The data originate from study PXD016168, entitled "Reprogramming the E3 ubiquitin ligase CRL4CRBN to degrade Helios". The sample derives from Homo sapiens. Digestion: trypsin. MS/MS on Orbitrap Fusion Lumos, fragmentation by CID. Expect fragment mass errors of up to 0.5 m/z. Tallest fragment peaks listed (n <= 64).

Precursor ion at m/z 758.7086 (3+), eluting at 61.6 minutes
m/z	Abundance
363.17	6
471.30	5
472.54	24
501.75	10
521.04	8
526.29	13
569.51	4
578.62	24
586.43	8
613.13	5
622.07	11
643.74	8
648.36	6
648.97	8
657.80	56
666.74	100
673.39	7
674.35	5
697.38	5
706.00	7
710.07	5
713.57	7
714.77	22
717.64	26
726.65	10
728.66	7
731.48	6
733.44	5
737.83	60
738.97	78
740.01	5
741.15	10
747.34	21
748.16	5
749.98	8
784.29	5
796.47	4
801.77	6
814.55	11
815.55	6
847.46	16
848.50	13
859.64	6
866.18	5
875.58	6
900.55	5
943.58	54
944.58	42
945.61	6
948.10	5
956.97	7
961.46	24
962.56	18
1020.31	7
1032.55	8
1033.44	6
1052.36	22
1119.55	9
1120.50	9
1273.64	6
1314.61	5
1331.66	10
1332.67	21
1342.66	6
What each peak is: 363.17 -> y3 | 526.29 -> y4 | 673.39 -> y5 | 847.46 -> y7 | 961.46 -> y8 | 1032.55 -> y9 | 1119.55 -> y10 | 1331.66 -> y12 | 666.74 -> y12²⁺ | 471.30 -> b2 | 586.43 -> b3 | 814.55 -> b5 | 943.58 -> b6 | 472.54 -> b6²⁺ | 521.04 -> b7²⁺ | 578.62 -> b8²⁺ | 622.07 -> b9²⁺ | 714.77 -> b11²⁺ | 1314.61 -> y12-NH3 | 796.47 -> b5-H2O | 648.36 -> b10-H2O²⁺ | 815.55 -> b5+i | 944.58 -> b6+i | 962.56 -> y8+i | 1033.44 -> y9+i
Candidates, best first:
- K[TMT6plex]LDVEEPDSANSSFYSTR (prob. 85%)
- [TMT6plex]-KLDVEEPDSANSSFYSTR (prob. 15%)
These differ only in where the modification sits.
Calculated monoisotopic mass: 2273.1015 Da
Explained intensity: 47%
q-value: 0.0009
Neutral mass: 2273.104 Da
Order not shown by the fragments: K1-L2, V4-E5, S16-R18